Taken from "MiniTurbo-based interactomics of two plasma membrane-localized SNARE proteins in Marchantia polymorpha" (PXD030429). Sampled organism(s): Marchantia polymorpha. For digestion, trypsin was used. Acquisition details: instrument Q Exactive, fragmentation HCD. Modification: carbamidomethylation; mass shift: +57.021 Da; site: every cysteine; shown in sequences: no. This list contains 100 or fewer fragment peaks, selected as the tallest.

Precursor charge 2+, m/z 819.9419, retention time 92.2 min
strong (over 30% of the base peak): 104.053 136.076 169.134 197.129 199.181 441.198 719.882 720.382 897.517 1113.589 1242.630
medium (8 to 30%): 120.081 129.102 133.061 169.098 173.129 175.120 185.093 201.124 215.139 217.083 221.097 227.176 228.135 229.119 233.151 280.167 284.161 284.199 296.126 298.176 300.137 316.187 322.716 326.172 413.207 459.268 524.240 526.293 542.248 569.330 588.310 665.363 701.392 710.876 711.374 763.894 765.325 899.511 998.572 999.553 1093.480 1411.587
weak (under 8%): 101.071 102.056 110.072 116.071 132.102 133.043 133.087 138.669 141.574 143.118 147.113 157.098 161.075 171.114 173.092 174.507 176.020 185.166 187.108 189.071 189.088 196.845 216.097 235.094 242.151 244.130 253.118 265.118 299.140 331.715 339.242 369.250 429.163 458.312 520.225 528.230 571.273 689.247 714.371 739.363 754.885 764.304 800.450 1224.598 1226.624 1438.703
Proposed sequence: ISPVEDTPVIENGIR
Chance of being right: 0.99
Mods: none
Molecular formula: C71H119N19O25
Theoretical neutral mass: 1637.8625 Da
Mass error: +4.1 ppm
Matched intensity: 41%
Backbone bonds with an ion: 10 of 14
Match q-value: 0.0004
Order taken from the database: I1-S2, P8-V9, N12-I14
Fragment matches: imm(E) (102.056), a2 (173.129), y1 (175.120), b2 (201.124), b3-H2O (280.167), internal-SPV (284.161), b3 (298.176), internal-PVE (326.172), internal-SPVE (413.207), internal-PVED (441.198), y4 (459.268), b5 (526.293), internal-PVEDT (542.248), y5 (588.310), y6 (701.392), y13-H2O^2 (710.876), y13-NH3^2 (711.374), y13^2 (719.882), y13^2+i (720.382), y14-NH3^2 (754.885), y8 (897.517), y9 (998.572), y10 (1113.589), y11 (1242.630)